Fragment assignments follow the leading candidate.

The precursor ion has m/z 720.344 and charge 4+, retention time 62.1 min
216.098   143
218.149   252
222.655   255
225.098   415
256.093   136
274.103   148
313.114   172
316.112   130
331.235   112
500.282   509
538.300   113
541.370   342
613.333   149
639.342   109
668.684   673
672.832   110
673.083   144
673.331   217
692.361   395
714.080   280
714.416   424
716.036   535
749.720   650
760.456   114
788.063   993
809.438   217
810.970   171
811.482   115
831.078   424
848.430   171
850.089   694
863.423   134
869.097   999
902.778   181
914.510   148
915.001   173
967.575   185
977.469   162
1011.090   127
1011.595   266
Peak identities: y3++ +IRR 222.655, y8++ 500.282, y10++ +PE 613.333, y17+++ 668.684, y18+++ +A 692.361, y19+++ +A 716.036, y20+++ +T 749.720, y21+++ +D 788.063, y22+++ +E 831.078, y23+++ +G 850.089, y24+++ +G 869.097, y25+++ +T 902.778, b3+ +GDT 274.103, b3-H2O+ 256.093, b4-H2O+ 313.114, internal-TGG 216.098
Potential peptides: {"GDTGGEDTAAPGRFSFSPEPTLEDIRR": "90%"}
Modified residues: none; Explained intensity: 60%; Protein: dCTP pyrophosphatase 1 (DCTPP1, Q9H773); Residues: 10-36; Order taken from the database: G1-D2, P11-S17, P18-E19, P20-D24, I25-R27
Likely co-fragmented peptide: HSSLITPLQAVAQRDPIIAK (3+, m/z 720.08): y2+ 218.149, b2+ 225.098, y3+ 331.235, b5+ 538.300, y5+ 541.370, b6+ 639.342, y9+ 1011.595

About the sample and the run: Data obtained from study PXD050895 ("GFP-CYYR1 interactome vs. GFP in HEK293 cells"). Taxon: Homo sapiens. Proteins were proteolysed with trypsin. Fragmentation: HCD; instrument: Q Exactive HF-X.